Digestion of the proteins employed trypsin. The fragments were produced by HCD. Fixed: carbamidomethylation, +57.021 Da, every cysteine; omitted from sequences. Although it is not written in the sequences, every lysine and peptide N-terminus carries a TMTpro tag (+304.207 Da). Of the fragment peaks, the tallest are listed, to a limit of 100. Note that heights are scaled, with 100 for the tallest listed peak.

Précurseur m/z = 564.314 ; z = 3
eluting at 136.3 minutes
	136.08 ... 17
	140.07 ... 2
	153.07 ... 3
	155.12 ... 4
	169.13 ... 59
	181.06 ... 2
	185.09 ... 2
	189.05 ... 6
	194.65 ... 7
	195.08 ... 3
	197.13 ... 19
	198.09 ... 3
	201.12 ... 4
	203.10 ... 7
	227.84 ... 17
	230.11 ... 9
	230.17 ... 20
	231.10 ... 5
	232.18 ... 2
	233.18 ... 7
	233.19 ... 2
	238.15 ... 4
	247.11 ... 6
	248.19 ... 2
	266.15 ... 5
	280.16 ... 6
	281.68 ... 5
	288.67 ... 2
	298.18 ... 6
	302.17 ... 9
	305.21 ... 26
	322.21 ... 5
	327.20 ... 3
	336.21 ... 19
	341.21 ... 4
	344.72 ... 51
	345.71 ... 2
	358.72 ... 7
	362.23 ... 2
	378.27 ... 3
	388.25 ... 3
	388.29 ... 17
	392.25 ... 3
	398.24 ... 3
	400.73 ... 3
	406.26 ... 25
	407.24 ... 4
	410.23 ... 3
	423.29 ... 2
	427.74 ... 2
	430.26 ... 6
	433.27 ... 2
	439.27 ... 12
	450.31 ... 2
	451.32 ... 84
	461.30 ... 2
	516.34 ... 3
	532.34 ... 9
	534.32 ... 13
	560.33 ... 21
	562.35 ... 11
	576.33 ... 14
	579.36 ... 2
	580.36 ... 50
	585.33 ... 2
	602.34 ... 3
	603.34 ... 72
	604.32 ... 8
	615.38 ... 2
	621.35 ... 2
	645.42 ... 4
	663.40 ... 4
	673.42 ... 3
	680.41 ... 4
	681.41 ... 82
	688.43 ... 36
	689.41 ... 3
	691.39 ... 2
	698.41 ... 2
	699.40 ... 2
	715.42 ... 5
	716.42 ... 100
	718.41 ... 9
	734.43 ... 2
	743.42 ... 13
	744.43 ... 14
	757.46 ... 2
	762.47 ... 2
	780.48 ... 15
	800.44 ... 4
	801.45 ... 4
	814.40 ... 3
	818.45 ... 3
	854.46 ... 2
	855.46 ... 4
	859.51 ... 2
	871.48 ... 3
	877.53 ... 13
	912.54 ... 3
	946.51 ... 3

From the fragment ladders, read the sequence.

Taking the precursor at m/z 564.314 with its charge of 3+, we get a neutral mass of 1689.920 Da.

y series | from C-terminus | start H2O + H+ (19.018):
y1 451.32: +432.30 = K(+304.21)
y2 580.36: +129.04 = E
y3 681.41: +101.05 = T
y4 780.48: +99.07 = V
y5 877.53: +97.05 = P
Spacing between the final y ion and MH+: 813.40 = a gap, not read here

Stepping through the b ions from the N-terminus, beginning from a proton (1.007):
b1 406.26: +405.25 = T with the terminal +304.21
b2 534.32: +128.06 = Q
b ion 814.40: +280.08 = a gap, not read here

Reading, N- to C-terminus: TQ(280.08 Da)PVTEK (unresolved stretches are given as masses).

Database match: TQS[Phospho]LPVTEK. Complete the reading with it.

- S[Phospho]L: calculated 280.082, observed 280.08
Peptide mass: 1689.920 Da (calculated).

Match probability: 99%
Ion assignments: b4-H3PO4 = 716.42, y1 = 451.32, y3 = 681.41, b3-H3PO4 = 603.34, internal PV-CO = 169.13, y2 = 580.36, whole tag = 305.21, b1 = 406.26, internal PV = 197.13, y4 = 780.48, y5 = 877.53, b2 = 534.32, y5^2+ = 439.27, y2-H2O = 562.35, internal TE-CO = 203.10, internal PVT-H2O = 280.16, y5-H2O^2+ = 430.26, internal PVT = 298.18, y2-H2O^2+ = 281.68, internal TE = 231.10, y3^2+ = 341.21, y3-H2O = 663.40, internal VT = 201.12, b6-H3PO4 = 912.54, a1 = 378.27, b4 = 814.40, y5-H2O = 859.51, y4-H2O = 762.47